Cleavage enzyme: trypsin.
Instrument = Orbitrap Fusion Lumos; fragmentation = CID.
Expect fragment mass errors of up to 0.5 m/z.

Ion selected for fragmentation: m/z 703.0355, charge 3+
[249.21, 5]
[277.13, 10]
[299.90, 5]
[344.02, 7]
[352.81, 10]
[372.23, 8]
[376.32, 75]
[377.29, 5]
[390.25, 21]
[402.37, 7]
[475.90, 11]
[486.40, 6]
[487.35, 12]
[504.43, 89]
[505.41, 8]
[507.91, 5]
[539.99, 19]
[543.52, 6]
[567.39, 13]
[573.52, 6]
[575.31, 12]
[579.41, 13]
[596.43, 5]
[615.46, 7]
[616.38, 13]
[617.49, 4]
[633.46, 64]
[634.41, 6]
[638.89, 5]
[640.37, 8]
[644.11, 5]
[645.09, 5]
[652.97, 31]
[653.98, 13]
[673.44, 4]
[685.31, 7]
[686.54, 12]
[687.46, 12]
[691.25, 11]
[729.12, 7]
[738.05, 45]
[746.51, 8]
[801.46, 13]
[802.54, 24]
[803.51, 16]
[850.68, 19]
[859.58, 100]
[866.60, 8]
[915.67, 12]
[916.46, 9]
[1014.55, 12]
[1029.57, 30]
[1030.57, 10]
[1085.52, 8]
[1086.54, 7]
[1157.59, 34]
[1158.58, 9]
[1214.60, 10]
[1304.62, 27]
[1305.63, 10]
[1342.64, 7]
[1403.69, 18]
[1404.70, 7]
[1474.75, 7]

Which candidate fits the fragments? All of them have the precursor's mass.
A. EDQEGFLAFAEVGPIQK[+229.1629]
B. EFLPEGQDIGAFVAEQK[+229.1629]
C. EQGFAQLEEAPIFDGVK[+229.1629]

Candidate B, EFLPEGQDIGAFVAEQK[+229.1629]. In terms of matched b and y ions, the counts are 5 for A, 26 for B and 1 for C.

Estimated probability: 99%
Peak labels:
| m/z | ion |
|---|---|
| 376.32 | y1 |
| 504.43 | y2 |
| 633.46 | y3 |
| 352.81 | y4++ |
| 803.51 | y5 |
| 402.37 | y5++ |
| 475.90 | y6++ |
| 539.99 | y8++ |
| 596.43 | y9++ |
| 746.51 | y12++ |
| 859.58 | y14++ |
| 277.13 | b2 |
| 390.25 | b3 |
| 487.35 | b4 |
| 616.38 | b5 |
| 673.44 | b6 |
| 801.46 | b7 |
| 1029.57 | b9 |
| 1157.59 | b11 |
| 579.41 | b11++ |
| 1304.62 | b12 |
| 652.97 | b12++ |
| 1403.69 | b13 |
| 1474.75 | b14 |
| 738.05 | b14++ |
| 866.60 | b16++ |
| 486.40 | y2-H2O |
| 615.46 | y3-H2O |
| 686.54 | y4-H2O |
| 850.68 | y14-H2O++ |
| 372.23 | b3-H2O |
| 644.11 | b12-H2O++ |
| 729.12 | b14-H2O++ |
| 249.21 | a2 |
| 377.29 | y1 iso1 |
| 505.41 | y2 iso1 |
| 617.49 | b5 iso1 |
| 634.41 | y3 iso1 |
| 1030.57 | b9 iso1 |
| 1158.58 | b11 iso1 |
| 1305.63 | b12 iso1 |
| 1404.70 | b13 iso1 |